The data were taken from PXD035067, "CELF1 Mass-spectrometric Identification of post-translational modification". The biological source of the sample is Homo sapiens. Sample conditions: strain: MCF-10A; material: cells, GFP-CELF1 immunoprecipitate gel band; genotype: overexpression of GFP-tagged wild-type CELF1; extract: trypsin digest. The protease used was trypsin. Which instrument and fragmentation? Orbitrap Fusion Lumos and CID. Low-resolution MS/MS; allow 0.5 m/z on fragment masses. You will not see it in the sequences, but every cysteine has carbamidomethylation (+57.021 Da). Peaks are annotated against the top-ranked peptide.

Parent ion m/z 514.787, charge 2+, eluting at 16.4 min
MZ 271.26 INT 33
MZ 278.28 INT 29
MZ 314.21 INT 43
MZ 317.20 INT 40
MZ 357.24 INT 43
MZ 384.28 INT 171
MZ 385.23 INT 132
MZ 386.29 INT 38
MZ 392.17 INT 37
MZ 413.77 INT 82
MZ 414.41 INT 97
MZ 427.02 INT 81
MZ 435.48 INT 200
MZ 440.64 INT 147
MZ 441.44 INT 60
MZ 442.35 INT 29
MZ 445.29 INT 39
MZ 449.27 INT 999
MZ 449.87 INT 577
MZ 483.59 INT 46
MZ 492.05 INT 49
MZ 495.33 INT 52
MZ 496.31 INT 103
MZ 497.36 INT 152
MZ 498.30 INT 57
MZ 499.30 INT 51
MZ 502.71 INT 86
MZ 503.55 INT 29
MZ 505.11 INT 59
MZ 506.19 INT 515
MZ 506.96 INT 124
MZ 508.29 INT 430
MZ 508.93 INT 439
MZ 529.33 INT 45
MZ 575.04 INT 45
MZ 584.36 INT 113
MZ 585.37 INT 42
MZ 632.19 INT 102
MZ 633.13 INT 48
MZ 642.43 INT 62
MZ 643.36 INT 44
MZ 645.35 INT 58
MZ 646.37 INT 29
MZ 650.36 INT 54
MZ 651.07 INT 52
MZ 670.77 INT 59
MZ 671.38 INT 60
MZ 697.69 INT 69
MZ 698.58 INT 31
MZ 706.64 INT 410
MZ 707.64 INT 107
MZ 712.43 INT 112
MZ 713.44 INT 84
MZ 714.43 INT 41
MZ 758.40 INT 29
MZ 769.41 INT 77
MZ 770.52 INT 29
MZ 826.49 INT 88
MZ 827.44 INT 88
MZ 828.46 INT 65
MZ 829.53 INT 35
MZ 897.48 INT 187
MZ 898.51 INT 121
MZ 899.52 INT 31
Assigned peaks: {"271.26": "b3", "317.20": "y3", "384.28": "b4", "413.77": "b8++", "445.29": "y4", "449.27": "b9++", "495.33": "b5-H2O", "496.31": "b5-NH3", "506.19": "prec-H2O++", "584.36": "b6", "585.37": "b6 isotope", "645.35": "y6", "646.37": "y6 isotope", "712.43": "b7", "758.40": "y7", "826.49": "b8", "897.48": "b9", "898.51": "b9 isotope"}
Call: KAALEAQNAL (very strong)
Modifications: none
Molecular formula: C44H77N13O15
Share of listed intensity explained: 38%
Order not shown by the fragments: K1-A3, E5-A6